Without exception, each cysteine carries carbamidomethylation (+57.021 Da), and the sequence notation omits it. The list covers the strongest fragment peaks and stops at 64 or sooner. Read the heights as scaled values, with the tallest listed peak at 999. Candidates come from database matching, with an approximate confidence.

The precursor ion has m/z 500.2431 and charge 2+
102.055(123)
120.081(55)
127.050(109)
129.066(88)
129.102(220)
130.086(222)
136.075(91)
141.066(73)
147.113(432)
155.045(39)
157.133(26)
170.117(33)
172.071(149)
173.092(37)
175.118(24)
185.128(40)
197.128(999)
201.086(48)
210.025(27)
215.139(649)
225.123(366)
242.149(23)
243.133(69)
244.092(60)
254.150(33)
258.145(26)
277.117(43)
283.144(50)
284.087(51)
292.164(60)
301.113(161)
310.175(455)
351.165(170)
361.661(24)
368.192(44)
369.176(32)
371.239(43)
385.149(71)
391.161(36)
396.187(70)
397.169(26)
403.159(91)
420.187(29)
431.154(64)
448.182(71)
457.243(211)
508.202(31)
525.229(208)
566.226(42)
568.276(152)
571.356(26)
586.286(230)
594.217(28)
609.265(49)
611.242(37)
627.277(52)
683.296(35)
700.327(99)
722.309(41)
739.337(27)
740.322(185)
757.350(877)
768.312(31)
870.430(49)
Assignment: ELGNEFYK (99%)
PTMs: none; Chemical formula: C46H66N10O15; Theoretical neutral mass: 998.4709 Da; Precursor error: +0.7 ppm; Explained intensity: 67%; Bond coverage: 7 of 7; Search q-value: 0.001; Protein: STI1 domain-containing protein (AXG93_2953s1090, A0A176WLB3); Position in protein: 404-411; Organism: Marchantia polymorpha; Measured neutral mass: 998.472 Da; Stretches of unproven order: none
Peak identities: y1 = 147.113 | y2 = 310.175 | y3 = 457.243 | y4 = 586.286 | y5 = 700.327 | y6 = 757.350 | y7 = 870.430 | b2 = 243.133 | y1-H2O = 129.102 | y1-NH3 = 130.086 | y2-H2O = 292.164 | y4-H2O = 568.276 | y5-NH3 = 683.296 | y6-H2O = 739.337 | y6-NH3 = 740.322 | b2-H2O = 225.123 | b4-H2O = 396.187 | b4-NH3 = 397.169 | b5-H2O = 525.229 | a1 = 102.055 | a2 = 215.139 | internal GN = 172.071 | internal NE = 244.092 | internal EF = 277.117 | internal GNE = 301.113 | internal NEF = 391.161 | internal GNEF = 448.182 | imm F = 120.081 | imm Y = 136.075

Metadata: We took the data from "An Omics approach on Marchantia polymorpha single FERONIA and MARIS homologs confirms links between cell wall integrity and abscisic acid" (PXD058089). Origin (species): Marchantia polymorpha. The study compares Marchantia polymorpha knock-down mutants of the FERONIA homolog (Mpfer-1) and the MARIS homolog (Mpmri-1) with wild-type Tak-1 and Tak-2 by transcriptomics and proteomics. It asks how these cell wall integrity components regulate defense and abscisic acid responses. Sample details: run type: fraction series; material: thallus with rhizoids; pooled conditions: Tak-1, Tak-2, Mpfer-1, Mpmri-1; extract: strong cation exchange fractionation; fraction: SCX fraction 5. Proteolysis: trypsin. The measurements used Q Exactive Plus as the mass spectrometer and HCD for fragmentation.